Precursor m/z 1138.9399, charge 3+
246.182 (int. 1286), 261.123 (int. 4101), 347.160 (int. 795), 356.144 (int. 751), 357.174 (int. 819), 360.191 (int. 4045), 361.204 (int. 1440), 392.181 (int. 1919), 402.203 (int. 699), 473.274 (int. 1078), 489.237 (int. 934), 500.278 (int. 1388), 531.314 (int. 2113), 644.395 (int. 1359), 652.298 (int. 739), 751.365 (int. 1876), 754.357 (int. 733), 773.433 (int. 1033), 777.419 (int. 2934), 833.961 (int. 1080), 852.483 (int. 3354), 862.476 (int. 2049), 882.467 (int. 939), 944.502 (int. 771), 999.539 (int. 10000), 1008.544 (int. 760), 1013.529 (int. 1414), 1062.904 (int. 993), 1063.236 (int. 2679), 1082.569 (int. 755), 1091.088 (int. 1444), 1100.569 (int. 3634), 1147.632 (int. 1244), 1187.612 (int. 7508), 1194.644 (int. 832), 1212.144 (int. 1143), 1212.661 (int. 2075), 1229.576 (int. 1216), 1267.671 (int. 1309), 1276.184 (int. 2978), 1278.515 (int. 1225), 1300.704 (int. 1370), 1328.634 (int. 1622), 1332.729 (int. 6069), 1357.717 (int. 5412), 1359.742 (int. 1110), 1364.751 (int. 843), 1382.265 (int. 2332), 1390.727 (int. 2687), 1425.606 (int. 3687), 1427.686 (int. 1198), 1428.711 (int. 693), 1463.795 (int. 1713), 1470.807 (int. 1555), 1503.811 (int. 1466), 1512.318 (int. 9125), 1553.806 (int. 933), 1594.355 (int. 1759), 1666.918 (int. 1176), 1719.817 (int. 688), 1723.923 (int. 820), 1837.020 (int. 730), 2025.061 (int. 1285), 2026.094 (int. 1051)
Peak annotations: y2 +KV 246.182, y3 +D 361.204, y5 +GL 531.314, y6 +L 644.395, y7 +E 773.433, y9 +PE 999.539, y9 2+ 500.278, y10 +T 1100.569, y11 +S 1187.612, y12 +I 1300.704, y13 +G 1357.717, y14 +L 1470.807, y19 2025.061, y20 2+ +R 1091.088, y21 2+ +L 1147.632, y22 2+ +E 1212.144, y23 2+ +Q 1276.184, y24 2+ +I 1332.729, y25 2+ +V 1382.265, y26 2+ +Y 1463.795, y27 2+ +P 1512.318, y27 3+ 1008.544, y28 3+ +Y 1062.904, b3 +DIY 392.181, b4 +P 489.237, b5 +Y 652.298, b6 +V 751.365, b11 1390.727, y10-H2O 1082.569, y23-NH3 2+ 1267.671, y27-NH3 2+ 1503.811, internal YP 261.123, internal PEE 356.144, internal LNE 357.174, internal PYV 360.191, internal PYVI 473.274, y28 3+ iso1 1063.236
Proposed peptide: DIYPYVIQELRPTLNELGISTPEELGLDKV
Est. probability: 99%
Chemical formula: C155H248N36O50
Mass error: +0.3 ppm
Intensity explained: 72%
Backbone bonds with an ion: 21 of 29
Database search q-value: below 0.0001

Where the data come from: Species of origin: Cricetulus griseus. Experimental condition: strain: CHO-K1 (monoclonal antibody producing); material: cells; medium: SFM-II; treatment: 37 °C (no shift). The digest was prepared with trypsin. Mass spectrometer: Orbitrap Eclipse. Fragmentation method: HCD.